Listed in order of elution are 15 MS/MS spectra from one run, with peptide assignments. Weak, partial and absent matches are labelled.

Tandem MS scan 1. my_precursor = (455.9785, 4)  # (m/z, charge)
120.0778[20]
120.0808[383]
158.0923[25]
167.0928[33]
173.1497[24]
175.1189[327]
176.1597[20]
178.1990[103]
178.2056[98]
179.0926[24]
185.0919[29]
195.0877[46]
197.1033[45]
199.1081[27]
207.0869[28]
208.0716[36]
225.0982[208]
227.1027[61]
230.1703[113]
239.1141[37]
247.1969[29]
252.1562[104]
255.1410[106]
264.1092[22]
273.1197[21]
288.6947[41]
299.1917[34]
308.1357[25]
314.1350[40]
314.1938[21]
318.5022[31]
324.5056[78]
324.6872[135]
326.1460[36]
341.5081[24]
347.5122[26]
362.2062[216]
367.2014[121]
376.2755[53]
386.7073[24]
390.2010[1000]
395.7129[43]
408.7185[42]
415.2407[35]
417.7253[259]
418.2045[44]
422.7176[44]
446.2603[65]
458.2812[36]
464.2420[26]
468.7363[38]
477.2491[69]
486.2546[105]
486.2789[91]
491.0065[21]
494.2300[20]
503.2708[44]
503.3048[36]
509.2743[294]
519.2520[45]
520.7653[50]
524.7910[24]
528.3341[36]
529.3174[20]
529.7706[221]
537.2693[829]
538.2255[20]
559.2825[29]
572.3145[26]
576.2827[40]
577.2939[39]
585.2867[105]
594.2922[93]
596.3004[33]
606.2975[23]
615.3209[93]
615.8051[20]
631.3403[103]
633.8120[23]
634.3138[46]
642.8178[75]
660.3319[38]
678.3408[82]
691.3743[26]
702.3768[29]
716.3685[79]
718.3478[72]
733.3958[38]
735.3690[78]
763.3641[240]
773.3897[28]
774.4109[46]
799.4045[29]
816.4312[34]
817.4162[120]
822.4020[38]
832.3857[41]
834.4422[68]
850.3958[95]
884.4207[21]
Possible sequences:
* [+229.1629]-C[+57.0215]FPESHTTEATRR - very strong, 99%
Bonds covered: 9 of 12
Residues whose order the peaks leave open: T8-E9, A10-R12
Peaks accounted for:
mz,ion
390.2010,b1
537.2693,b2
120.0808,imm F
175.1189,y1
509.2743,a2
417.7253,y7++
763.3641,b4
529.7706,y9++
362.2062,a1
225.0982,int(SH)
367.2014,y6++
817.4162,y7-NH3
230.1703,whole tag
585.2867,y10-H2O++
486.2546,y8++
252.1562,y4++
850.3958,b5
594.2922,y10++
615.3209,y5-NH3
486.2789,y4-NH3
716.3685,y6-NH3
324.5056,y8+++
735.3690,a4
642.8178,y11++
477.2491,y8-H2O++
834.4422,y7
227.1027,int(PE)
520.7653,y9-H2O++
197.1033,int(SH-CO)
408.7185,y7-H2O++
832.3857,b5-H2O
314.1350,int(PES)
822.4020,a5
733.3958,y6
239.1141,int(HT)
326.1460,int(SHT)
503.3048,y4
415.2407,y3-NH3
816.4312,y7-H2O
207.0869,int(SH-H2O)
199.1081,int(PE-CO)
158.0923,y1-NH3
308.1357,int(SHT-H2O)
633.8120,y11-H2O++
314.1938,y2-NH3
494.2300,b6++

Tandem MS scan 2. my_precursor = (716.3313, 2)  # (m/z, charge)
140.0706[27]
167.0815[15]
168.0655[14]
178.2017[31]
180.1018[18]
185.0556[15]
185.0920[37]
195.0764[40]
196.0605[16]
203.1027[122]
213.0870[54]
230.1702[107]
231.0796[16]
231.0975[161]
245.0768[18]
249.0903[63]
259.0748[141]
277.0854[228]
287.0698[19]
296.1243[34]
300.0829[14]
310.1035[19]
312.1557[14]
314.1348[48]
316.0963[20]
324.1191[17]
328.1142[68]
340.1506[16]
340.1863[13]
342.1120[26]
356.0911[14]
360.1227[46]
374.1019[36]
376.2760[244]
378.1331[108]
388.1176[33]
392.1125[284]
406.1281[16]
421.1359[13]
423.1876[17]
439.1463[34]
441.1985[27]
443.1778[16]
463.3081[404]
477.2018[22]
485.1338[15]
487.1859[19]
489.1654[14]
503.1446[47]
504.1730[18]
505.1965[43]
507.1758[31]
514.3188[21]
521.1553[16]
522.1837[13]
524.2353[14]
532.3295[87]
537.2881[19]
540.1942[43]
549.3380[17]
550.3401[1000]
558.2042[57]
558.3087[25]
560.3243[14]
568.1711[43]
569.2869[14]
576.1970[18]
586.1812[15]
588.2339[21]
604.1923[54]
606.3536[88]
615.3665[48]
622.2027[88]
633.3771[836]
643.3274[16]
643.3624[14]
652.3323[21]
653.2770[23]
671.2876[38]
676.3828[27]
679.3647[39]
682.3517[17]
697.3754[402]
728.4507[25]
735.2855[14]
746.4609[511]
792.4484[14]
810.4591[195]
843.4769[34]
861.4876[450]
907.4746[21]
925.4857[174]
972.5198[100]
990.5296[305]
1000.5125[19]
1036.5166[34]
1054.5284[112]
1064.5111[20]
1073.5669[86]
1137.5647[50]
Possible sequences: no peptide assigned

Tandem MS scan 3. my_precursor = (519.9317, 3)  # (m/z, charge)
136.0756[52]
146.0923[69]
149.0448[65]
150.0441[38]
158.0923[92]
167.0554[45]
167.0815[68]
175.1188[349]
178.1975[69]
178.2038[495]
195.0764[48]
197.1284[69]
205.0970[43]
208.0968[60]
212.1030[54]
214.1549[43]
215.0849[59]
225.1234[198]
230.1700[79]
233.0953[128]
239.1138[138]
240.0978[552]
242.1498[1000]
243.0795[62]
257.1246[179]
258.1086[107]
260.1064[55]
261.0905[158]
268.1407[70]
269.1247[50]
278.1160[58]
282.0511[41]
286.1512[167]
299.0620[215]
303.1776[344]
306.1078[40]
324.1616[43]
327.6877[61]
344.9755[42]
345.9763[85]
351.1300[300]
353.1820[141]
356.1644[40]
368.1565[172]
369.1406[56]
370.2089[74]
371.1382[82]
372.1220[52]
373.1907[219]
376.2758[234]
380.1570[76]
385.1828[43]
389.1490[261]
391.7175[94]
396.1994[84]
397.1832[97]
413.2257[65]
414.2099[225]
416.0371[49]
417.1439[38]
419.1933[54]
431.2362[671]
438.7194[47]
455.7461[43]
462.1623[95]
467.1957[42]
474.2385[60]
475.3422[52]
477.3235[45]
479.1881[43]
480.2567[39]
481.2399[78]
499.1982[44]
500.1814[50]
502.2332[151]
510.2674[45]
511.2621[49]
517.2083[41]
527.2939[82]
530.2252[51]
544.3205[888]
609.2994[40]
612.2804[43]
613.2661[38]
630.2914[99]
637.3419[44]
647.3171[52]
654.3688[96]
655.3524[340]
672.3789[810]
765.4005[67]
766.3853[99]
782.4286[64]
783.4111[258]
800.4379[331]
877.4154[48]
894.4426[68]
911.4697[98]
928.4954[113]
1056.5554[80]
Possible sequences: not identified

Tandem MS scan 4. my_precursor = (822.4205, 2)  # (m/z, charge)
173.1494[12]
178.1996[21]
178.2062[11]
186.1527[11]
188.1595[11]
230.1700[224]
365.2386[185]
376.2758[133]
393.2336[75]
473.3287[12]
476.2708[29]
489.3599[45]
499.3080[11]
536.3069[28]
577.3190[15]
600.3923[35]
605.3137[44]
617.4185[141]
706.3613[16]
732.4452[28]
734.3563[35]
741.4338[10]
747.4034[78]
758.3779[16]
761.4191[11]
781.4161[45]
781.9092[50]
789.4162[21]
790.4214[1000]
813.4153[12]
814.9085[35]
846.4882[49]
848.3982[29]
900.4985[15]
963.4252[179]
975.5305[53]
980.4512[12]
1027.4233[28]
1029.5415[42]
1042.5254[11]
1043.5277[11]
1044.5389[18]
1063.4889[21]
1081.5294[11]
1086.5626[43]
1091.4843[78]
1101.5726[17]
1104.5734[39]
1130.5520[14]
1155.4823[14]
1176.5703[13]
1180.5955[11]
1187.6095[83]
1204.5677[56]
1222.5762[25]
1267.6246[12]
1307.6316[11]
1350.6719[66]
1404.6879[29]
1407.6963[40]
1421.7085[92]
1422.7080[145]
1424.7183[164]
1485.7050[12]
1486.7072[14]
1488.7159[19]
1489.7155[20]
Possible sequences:
* [+229.1629]-YM[+15.9949]EENDQLK[+229.1629] - very strong, 99%
Bonds covered: 8 of 8
Residues whose order the peaks leave open: none
Peaks accounted for:
mz,ion
790.4214,parent-CH4SO++
230.1700,whole tag
365.2386,a1
963.4252,b6-CH4SO
617.4185,y3
376.2758,y1
1187.6095,y8-CH4SO
1091.4843,b7-CH4SO
393.2336,b1
1204.5677,b8-CH4SO
975.5305,y6
846.4882,y5
489.3599,y2
605.3137,b3-CH4SO
1086.5626,y7-H2O
1104.5734,y7
734.3563,b4-CH4SO
600.3923,y3-NH3
848.3982,b5-CH4SO
476.2708,b2-CH4SO
1027.4233,b6
732.4452,y4
1155.4823,b7
813.4153,parent-H2O++

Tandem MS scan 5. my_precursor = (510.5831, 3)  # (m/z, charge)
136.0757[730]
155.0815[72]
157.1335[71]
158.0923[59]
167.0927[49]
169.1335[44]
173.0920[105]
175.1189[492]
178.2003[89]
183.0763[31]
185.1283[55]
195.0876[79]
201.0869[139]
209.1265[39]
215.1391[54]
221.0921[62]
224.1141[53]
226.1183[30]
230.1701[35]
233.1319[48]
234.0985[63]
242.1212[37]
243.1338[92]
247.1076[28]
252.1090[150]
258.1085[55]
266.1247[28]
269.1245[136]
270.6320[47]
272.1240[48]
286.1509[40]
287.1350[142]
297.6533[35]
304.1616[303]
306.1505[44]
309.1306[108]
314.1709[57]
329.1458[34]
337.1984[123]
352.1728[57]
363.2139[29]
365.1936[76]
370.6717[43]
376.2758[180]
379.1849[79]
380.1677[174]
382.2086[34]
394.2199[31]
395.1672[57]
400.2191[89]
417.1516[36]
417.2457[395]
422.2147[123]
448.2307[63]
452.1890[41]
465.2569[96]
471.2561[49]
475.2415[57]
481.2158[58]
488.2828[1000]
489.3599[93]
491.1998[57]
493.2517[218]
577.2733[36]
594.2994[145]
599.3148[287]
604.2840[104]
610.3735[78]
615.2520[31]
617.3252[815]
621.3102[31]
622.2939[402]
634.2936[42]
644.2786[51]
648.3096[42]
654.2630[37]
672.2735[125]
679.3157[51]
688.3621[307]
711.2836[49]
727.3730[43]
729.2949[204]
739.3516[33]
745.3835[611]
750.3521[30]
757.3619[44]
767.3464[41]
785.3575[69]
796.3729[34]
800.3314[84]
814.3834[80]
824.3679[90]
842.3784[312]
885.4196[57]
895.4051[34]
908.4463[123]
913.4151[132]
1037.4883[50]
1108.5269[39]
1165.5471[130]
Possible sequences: unassigned

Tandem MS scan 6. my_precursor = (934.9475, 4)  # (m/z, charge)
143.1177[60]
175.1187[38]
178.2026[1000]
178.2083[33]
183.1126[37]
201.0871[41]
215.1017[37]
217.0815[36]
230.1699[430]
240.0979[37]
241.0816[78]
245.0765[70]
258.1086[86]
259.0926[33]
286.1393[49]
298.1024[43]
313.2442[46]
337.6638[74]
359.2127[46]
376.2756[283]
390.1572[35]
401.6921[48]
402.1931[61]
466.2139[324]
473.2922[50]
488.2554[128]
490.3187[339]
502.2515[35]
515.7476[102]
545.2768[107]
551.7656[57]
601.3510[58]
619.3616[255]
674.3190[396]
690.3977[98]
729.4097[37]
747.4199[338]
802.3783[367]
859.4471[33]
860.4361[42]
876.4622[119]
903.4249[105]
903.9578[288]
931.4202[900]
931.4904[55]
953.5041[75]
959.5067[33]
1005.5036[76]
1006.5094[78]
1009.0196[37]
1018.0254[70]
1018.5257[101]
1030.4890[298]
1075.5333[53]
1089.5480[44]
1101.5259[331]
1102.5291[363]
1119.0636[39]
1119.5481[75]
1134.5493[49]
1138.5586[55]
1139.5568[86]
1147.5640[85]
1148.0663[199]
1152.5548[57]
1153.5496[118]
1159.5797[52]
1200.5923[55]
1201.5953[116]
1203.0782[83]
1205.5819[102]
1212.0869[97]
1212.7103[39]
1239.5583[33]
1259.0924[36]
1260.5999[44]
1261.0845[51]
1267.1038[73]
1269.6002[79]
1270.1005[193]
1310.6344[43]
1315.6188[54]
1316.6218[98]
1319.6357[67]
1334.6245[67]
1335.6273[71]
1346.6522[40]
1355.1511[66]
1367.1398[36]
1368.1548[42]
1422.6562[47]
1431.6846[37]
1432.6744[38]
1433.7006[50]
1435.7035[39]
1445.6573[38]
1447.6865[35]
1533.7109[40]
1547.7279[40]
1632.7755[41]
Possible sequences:
* [+229.1629]-EEGEQEVAVDEGSDENK[+229.1629]VEAEEEGAENK[+229.1629] - very strong, 99%
Bonds covered: 21 of 27
Residues whose order the peaks leave open: E11-K17
Peaks accounted for:
mz,ion
931.4202,b6
230.1699,whole tag
674.3190,b4
802.3783,b5
1102.5291,b8 13C
490.3187,y2
747.4199,y5
1101.5259,b8
1030.4890,b7
376.2756,y1
619.3616,y3
488.2554,b2
876.4622,y6
545.2768,b3
903.4249,a6
1205.5819,y9
690.3977,y4
1316.6218,y10-H2O
258.1086,int(EQ)
1203.0782,y18-NH3++
241.0816,int(EE-H2O)
1006.5094,y7 13C
1005.5036,y7
1335.6273,y10 13C
245.0765,int(DE)
1334.6245,y10
601.3510,y3-H2O
1152.5548,b17++
1200.5923,b9
1138.5586,y17-NH3++
1315.6188,b10
473.2922,y2-NH3
1433.7006,y11
1134.5493,y8
286.1393,int(AVD)
1422.6562,b22-NH3++
359.2127,b1
201.0871,int(EA)
240.0979,int(EQ-H2O)
215.1017,int(VD)
729.4097,y5-H2O
217.0815,int(DE-CO)
259.0926,int(EE)

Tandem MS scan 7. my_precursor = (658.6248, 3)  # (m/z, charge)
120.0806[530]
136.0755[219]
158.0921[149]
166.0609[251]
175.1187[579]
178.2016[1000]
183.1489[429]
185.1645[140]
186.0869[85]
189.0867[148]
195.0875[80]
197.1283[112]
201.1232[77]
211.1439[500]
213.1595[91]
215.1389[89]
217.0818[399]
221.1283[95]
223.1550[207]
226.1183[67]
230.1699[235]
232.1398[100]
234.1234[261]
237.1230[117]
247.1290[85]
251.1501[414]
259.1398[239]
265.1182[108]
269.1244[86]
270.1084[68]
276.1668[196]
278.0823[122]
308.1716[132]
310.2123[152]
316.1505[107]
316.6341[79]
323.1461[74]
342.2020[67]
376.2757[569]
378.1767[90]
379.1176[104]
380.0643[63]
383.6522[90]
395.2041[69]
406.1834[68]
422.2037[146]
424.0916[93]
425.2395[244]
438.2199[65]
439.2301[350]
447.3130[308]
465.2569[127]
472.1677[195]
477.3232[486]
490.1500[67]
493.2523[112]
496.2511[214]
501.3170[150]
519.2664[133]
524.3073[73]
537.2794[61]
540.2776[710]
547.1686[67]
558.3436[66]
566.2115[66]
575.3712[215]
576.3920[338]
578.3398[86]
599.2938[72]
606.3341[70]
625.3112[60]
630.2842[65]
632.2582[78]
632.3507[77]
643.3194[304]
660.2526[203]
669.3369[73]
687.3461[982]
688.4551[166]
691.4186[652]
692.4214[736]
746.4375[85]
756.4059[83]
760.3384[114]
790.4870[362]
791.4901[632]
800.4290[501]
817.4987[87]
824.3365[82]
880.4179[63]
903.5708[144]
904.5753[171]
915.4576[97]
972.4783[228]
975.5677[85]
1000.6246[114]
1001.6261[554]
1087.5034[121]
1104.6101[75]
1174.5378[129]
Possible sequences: no confident match

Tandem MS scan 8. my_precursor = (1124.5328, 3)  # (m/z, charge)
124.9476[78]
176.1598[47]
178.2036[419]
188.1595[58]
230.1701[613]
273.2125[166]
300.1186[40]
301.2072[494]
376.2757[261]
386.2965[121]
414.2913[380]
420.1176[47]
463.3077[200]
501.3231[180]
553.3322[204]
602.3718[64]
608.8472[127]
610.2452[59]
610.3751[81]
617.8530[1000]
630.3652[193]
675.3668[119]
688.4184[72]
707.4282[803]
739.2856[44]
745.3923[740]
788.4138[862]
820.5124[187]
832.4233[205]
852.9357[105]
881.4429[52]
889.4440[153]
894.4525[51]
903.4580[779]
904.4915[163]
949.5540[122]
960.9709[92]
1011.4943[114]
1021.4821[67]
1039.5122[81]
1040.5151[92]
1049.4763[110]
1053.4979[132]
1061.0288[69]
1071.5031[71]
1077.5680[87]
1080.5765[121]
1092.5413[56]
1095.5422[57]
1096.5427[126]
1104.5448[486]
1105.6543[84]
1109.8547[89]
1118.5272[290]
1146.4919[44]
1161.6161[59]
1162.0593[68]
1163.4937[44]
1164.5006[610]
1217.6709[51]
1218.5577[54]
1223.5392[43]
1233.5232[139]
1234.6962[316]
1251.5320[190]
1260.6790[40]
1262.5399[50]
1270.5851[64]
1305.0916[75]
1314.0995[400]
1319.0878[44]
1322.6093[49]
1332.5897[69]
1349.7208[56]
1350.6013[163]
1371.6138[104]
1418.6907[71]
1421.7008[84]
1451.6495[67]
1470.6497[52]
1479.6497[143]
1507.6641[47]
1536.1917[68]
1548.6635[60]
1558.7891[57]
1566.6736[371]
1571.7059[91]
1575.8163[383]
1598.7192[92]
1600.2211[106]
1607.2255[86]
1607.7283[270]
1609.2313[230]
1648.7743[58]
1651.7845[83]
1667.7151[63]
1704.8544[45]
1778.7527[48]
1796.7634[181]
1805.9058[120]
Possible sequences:
* [+229.1629]-AISEDSGC[+57.0215]DSVTDTEPEDERELPFSK[+229.1629] - very strong, 99%
Bonds covered: 24 of 25
Residues whose order the peaks leave open: P16-E17
Peaks accounted for:
mz,ion
617.8530,y8++
788.4138,y11++
707.4282,y4
903.4580,y13++
745.3923,b5
230.1701,whole tag
1164.5006,b9
301.2072,b1
1104.5448,y17++
1314.0995,y21++
1575.8163,y11
414.2913,b2
1566.6736,b13
1234.6962,y8
1118.5272,parent-H2O+++
376.2757,y1
832.4233,b6
553.3322,y7++
463.3077,y2
630.3652,b4
1251.5320,b10
820.5124,y5
1796.7634,b15
501.3231,b3
273.2125,a1
1350.6013,b11
889.4440,b7
1479.6497,y24++
1233.5232,b10-H2O
608.8472,y8-H2O++
949.5540,y6
386.2965,a2
1805.9058,y13
675.3668,y9++
1011.4943,y15++
1049.4763,b8
852.9357,y12++
1371.6138,y22++
960.9709,y14++
1105.6543,y7
610.3751,y3
1305.0916,y21-H2O++
1332.5897,b11-H2O
1061.0288,y16++
1162.0593,y18++
1536.1917,y25++
1451.6495,b12
1021.4821,a8
1270.5851,y20++
602.3718,a4
1667.7151,b14
1548.6635,b13-H2O
1095.5422,y17-H2O++
1558.7891,y11-NH3
1349.7208,y9
1470.6497,y24-H2O++
1217.6709,y8-NH3
894.4525,y13-H2O++
1322.6093,a11
1778.7527,b15-H2O
420.1176,int(DSGC[+57.0215])
1704.8544,y12
1146.4919,b9-H2O
1223.5392,a10

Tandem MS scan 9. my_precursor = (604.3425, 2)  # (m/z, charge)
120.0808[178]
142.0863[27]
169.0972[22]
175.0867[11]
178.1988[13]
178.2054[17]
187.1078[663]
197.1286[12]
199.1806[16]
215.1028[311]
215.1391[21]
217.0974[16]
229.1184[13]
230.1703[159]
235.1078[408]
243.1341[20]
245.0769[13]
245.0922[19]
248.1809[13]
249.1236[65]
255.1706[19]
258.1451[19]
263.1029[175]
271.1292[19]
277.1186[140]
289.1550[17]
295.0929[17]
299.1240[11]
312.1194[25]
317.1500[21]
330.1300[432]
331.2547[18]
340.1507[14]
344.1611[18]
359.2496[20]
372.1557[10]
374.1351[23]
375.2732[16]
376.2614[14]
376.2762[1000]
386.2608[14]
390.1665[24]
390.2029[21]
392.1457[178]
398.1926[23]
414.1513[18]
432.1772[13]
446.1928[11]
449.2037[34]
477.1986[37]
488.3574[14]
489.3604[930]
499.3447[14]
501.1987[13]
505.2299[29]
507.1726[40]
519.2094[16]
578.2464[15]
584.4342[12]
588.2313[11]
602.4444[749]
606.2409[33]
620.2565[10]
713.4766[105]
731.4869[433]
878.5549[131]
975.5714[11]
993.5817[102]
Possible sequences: none found

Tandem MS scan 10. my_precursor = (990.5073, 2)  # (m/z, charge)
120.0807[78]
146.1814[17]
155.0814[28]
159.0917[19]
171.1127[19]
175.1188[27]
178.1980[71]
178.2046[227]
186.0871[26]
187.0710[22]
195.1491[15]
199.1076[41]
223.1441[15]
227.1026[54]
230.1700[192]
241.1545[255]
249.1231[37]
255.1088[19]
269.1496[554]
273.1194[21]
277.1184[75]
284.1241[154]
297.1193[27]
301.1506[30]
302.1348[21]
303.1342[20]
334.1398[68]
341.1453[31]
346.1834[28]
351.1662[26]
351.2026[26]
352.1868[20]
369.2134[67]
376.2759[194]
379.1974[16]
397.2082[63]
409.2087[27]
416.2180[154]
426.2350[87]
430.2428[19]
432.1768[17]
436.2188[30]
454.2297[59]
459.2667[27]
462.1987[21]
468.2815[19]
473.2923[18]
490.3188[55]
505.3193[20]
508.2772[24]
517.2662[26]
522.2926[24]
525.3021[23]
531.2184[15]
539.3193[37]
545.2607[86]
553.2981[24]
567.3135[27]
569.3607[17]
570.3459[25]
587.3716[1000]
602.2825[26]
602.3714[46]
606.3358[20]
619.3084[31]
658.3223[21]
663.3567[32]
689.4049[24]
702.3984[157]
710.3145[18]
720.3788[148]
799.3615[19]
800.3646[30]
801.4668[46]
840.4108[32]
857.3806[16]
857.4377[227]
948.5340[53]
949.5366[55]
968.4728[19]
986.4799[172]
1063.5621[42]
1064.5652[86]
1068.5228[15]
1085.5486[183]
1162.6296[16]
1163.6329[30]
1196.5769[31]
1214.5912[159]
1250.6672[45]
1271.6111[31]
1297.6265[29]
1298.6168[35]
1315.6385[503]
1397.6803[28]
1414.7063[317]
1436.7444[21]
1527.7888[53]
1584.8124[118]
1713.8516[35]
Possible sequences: none found

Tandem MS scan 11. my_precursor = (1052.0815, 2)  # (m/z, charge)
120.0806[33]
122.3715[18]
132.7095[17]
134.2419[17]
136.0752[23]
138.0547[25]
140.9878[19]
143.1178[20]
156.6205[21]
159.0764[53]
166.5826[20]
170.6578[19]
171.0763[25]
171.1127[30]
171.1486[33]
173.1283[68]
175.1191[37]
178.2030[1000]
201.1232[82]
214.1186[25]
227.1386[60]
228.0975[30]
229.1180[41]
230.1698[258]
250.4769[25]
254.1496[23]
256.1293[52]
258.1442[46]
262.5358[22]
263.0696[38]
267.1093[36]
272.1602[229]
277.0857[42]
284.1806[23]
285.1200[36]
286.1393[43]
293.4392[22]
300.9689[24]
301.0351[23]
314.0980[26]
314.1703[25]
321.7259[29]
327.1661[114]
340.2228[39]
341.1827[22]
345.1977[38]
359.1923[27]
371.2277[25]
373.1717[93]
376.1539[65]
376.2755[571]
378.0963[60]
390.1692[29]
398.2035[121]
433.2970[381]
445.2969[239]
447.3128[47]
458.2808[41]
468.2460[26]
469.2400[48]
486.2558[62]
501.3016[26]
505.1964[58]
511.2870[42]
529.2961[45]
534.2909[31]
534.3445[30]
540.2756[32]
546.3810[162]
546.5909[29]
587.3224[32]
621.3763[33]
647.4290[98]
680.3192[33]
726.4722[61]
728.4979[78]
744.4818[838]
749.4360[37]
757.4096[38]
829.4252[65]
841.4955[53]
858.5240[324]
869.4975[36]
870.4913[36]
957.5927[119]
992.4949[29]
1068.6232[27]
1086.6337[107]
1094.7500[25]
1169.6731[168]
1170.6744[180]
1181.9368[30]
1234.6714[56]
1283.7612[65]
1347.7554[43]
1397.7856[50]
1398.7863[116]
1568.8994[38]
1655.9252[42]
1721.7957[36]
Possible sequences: none found

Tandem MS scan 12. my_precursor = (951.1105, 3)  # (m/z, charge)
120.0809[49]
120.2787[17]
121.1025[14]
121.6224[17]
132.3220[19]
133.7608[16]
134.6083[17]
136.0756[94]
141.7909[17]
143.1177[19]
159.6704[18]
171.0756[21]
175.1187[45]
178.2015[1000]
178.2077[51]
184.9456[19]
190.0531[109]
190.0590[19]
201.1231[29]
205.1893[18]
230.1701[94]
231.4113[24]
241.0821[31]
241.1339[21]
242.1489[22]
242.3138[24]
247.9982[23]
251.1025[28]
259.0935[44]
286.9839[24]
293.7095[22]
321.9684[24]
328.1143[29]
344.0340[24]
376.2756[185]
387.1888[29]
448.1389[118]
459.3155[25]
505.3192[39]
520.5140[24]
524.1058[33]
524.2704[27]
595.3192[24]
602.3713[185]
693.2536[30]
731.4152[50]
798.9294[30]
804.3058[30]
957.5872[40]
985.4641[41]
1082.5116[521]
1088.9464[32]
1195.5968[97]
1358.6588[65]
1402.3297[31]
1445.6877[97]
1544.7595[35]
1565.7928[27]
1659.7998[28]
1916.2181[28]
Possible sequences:
* [+42.0106]-M[+15.9949]EESSVTVGTIDVSYLPSSSEYSLGR - strong, 90%
Bonds covered: 11 of 25
Residues whose order the peaks leave open: S4-I11, S18-E21, Y22-G25
Peaks accounted for:
mz,ion
1082.5116,y10
448.1389,b3
190.0531,b1
1445.6877,y13
1195.5968,y11
136.0756,imm Y
1358.6588,y12
175.1187,y1
985.4641,y9
1544.7595,y14
804.3058,b7-H2O
387.1888,int(GTID)
1659.7998,y15
595.3192,y5

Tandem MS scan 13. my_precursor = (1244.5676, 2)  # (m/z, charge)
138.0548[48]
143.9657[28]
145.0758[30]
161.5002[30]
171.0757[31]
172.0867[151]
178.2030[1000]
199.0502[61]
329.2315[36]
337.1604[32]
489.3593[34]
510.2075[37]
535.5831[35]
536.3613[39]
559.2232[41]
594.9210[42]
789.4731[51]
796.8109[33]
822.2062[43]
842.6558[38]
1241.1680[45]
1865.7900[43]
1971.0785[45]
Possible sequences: none found

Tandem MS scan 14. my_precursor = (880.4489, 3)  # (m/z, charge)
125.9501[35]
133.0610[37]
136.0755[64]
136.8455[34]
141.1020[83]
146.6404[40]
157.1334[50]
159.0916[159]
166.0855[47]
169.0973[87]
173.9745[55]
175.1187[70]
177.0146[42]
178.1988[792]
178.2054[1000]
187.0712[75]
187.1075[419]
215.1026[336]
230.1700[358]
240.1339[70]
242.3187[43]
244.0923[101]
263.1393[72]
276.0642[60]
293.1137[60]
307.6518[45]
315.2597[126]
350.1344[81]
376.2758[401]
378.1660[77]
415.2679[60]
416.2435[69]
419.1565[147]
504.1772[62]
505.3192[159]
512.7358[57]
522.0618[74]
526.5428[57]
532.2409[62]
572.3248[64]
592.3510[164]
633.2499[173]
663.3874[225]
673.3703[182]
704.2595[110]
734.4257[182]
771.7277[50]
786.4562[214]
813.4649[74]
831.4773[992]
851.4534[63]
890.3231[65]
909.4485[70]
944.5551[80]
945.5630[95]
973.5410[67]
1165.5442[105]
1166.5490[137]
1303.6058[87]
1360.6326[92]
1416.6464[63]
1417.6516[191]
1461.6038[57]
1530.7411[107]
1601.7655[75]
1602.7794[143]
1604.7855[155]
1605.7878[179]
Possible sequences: no peptide assigned

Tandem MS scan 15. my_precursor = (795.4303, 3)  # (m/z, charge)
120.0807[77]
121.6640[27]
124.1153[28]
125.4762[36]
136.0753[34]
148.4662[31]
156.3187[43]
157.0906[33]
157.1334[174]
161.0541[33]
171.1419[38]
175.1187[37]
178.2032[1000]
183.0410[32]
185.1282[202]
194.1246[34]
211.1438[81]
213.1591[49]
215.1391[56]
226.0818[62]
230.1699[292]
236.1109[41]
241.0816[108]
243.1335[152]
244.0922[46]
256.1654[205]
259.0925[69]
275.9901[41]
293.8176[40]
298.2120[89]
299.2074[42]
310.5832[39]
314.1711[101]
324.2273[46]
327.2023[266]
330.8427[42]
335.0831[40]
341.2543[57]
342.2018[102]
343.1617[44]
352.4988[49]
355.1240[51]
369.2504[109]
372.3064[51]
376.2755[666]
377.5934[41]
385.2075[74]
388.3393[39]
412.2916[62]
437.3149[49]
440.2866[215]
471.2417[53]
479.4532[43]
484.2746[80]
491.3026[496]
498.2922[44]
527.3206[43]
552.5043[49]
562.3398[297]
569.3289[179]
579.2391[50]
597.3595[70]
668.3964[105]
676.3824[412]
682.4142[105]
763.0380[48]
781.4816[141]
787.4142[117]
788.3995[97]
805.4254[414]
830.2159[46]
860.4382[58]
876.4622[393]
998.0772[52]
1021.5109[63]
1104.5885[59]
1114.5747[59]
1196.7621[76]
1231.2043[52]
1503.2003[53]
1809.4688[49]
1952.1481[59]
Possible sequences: none found

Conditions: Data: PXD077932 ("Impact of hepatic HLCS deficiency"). Species sampled: Mus musculus. The sample: run type: fraction series; material: liver; genotype: Hlcs floxed; time: 24 h fasted; tmt mix: eGFP-injected control and iCre-injected Hlcs liver knockout; fraction: 21. Enzymatic digestion was performed using trypsin. MS2 spectra: HCD, acquired on Orbitrap Fusion Lumos.